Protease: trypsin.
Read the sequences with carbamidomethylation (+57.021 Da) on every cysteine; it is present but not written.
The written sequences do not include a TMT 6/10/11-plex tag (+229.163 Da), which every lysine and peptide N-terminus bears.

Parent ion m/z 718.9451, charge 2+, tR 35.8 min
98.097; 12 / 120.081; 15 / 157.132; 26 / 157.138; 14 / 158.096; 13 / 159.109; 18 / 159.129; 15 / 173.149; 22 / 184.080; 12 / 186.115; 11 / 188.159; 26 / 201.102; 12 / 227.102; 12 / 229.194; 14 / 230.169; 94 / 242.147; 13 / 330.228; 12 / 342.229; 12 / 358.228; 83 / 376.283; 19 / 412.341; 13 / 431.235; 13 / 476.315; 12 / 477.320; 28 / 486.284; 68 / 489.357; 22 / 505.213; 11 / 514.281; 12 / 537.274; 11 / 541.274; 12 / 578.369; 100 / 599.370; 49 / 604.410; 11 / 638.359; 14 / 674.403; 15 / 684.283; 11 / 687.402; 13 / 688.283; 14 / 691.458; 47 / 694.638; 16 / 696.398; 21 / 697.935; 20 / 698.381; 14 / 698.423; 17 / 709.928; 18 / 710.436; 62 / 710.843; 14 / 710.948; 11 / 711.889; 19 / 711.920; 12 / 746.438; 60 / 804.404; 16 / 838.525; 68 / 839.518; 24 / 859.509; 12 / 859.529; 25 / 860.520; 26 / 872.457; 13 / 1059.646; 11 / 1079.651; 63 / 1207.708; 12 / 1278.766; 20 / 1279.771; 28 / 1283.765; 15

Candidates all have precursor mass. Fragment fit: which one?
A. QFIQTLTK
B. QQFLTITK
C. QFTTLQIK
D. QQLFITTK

D
Matched fragment ions of the b and y series: 6 for A, 8 for B, 4 for C and 12 for D.

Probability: 99%
Ion assignments:
120.081  imm(F)
230.169  cleaved tag
330.228  a1
358.228  b1
376.283  y1
476.315  y6++
477.320  y2
486.284  b2
578.369  y3
599.370  b3
691.458  y4
709.928  parent-H2O++
710.436  parent-NH3++
746.438  b4
838.525  y5
859.529  b5
1079.651  y7